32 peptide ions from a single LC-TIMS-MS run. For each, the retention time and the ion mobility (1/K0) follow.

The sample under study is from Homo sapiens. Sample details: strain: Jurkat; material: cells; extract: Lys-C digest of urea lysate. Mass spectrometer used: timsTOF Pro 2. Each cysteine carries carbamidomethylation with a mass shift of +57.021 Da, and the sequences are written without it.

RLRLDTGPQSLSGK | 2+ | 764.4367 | 22.7 min | 1.007
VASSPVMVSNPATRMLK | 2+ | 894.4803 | 30.6 min | 1.146
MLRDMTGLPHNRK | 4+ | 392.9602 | 19.7 min | 0.734
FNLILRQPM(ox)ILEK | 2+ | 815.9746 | 36.4 min | 1.115
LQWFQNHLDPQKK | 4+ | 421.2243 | 28.2 min | 0.708
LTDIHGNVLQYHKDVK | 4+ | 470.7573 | 22.6 min | 0.814
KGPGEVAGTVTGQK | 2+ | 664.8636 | 17.9 min | 0.930
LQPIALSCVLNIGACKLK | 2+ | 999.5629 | 42.8 min | 1.256
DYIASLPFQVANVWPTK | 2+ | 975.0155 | 49.1 min | 1.149
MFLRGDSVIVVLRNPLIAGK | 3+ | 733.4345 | 41.9 min | 0.997
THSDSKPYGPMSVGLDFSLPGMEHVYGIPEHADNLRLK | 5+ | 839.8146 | 40.1 min | 1.031
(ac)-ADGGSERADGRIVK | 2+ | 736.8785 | 17.9 min | 0.981
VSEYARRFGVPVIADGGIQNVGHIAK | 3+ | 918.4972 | 33.1 min | 1.140
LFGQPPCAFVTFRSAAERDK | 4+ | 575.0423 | 34.6 min | 0.809
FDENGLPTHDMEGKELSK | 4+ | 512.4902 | 25.9 min | 0.779
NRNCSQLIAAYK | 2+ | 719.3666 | 22.9 min | 0.955
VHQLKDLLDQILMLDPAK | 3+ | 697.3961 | 50.8 min | 0.914
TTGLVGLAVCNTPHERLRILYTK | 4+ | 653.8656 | 33.5 min | 0.890
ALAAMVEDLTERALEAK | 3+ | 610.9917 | 46.0 min | 0.852
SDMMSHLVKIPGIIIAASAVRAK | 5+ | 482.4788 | 42.7 min | 0.812
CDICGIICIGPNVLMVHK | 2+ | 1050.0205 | 42.8 min | 1.187
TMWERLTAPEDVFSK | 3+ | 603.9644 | 37.7 min | 0.780
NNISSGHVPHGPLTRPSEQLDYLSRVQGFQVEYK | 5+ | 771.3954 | 34.0 min | 0.995
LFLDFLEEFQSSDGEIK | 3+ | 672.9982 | 53.2 min | 0.886
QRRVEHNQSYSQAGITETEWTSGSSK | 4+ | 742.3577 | 22.5 min | 0.946
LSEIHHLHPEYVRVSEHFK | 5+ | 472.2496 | 24.0 min | 0.799
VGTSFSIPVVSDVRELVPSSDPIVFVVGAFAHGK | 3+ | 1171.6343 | 55.0 min | 1.237
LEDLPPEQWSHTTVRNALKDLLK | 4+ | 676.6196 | 39.5 min | 0.885
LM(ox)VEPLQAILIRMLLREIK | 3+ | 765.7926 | 54.3 min | 0.948
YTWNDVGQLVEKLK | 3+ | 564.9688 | 42.2 min | 0.837
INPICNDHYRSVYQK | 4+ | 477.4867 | 22.8 min | 0.778
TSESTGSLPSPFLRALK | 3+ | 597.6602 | 35.7 min | 0.768